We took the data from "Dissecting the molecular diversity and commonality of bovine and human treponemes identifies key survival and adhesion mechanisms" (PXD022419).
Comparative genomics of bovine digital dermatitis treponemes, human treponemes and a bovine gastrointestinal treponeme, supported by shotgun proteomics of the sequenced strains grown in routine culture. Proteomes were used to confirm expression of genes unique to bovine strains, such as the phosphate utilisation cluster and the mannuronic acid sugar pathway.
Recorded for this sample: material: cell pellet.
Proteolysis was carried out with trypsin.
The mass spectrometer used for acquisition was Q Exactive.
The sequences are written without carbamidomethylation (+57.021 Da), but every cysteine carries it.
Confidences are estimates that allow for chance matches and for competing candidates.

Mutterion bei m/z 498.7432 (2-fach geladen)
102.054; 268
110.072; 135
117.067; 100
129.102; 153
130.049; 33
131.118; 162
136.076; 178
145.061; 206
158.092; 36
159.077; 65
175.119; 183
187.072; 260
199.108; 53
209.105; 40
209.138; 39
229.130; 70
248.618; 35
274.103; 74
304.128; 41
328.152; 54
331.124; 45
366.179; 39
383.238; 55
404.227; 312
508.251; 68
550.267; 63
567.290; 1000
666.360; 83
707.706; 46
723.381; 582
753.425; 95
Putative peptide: SGEGVYSAAR (prob. 0.99)
Calculated mass: 995.4672 Da | Bonds covered: 6 of 9 | From protein: ABC transporter domain-containing protein (HMPREF9195_00119, A0AA87NUA9)
Fragment ions:
- imm E, 102.054
- a2, 117.067
- imm Y, 136.076
- b2, 145.061
- y1-NH3, 158.092
- SA internal, 159.077
- y1, 175.119
- GE internal, 187.072
- y2-NH3, 229.130
- b3, 274.103
- b4, 331.124
- y4, 404.227
- y5-NH3, 550.267
- y5, 567.290
- y6, 666.360
- y7, 723.381